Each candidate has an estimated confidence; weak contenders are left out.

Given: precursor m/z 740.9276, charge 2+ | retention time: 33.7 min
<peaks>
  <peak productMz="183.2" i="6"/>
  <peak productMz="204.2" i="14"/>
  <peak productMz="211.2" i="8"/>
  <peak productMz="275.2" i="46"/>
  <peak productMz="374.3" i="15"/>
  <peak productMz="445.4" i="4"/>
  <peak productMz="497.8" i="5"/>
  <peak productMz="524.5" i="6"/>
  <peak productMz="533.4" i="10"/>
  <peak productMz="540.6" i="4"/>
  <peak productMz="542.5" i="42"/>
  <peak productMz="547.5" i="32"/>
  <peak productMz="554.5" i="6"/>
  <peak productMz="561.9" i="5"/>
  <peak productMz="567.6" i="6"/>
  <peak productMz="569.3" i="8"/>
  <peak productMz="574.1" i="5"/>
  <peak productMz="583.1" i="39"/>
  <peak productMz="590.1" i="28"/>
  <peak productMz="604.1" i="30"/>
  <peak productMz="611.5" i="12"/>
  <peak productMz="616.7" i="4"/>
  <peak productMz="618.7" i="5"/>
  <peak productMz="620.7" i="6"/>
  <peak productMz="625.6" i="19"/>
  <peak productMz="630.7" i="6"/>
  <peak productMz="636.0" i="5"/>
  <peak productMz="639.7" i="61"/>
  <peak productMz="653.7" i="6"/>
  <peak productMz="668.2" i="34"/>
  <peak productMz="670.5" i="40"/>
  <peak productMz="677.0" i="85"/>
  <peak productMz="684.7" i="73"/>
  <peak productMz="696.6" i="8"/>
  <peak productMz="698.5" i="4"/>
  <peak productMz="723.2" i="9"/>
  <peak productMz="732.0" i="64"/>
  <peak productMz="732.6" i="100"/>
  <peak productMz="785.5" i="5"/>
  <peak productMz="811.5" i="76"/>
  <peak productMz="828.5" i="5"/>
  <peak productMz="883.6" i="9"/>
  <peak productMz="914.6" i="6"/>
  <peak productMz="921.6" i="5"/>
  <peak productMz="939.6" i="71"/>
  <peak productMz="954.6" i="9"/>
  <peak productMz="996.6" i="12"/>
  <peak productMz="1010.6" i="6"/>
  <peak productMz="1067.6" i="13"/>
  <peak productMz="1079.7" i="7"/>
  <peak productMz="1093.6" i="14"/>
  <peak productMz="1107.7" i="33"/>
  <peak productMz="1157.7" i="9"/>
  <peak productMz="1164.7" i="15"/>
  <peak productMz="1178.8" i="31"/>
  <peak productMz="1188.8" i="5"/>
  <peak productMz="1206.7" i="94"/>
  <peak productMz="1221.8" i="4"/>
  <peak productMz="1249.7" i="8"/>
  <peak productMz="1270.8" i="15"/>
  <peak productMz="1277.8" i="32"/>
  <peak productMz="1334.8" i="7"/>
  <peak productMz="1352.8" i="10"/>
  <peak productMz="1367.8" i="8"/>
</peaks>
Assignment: IPISREDKPAVAGK [0.99]
Molecular formula: C65H113N19O20; Precursor error: -0.2 ppm; Explained intensity: 62%; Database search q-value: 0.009; Source protein: Heat shock protein beta-6 (HSPB6, A0A6J0VBQ9); Neutral mass: 1479.841 Da; Termini: one end was not made by the enzyme
Annotation: 204.2 -> y2 | 275.2 -> y3 | 374.3 -> y4 | 445.4 -> y5 | 542.5 -> y6 | 670.5 -> y7 | 785.5 -> y8 | 914.6 -> y9 | 1157.7 -> y11 | 1270.8 -> y12 | 636.0 -> y12++ | 1367.8 -> y13 | 684.7 -> y13++ | 211.2 -> b2 | 567.6 -> b5 | 696.6 -> b6 | 811.5 -> b7 | 939.6 -> b8 | 1107.7 -> b10 | 554.5 -> b10++ | 1206.7 -> b11 | 604.1 -> b11++ | 1277.8 -> b12 | 639.7 -> b12++ | 1334.8 -> b13 | 668.2 -> b13++ | 524.5 -> y6-H2O | 921.6 -> b8-H2O | 1188.8 -> b11-H2O | 183.2 -> a2 | 1079.7 -> a10 | 1249.7 -> a12 | 732.0 -> p-H2O++

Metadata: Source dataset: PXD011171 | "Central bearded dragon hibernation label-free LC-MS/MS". Material from Pogona vitticeps was analysed. Proteins were cut into peptides with trypsin. The instrument in this experiment was Orbitrap Fusion Lumos. MS2 resolution: low (0.5 m/z tolerance).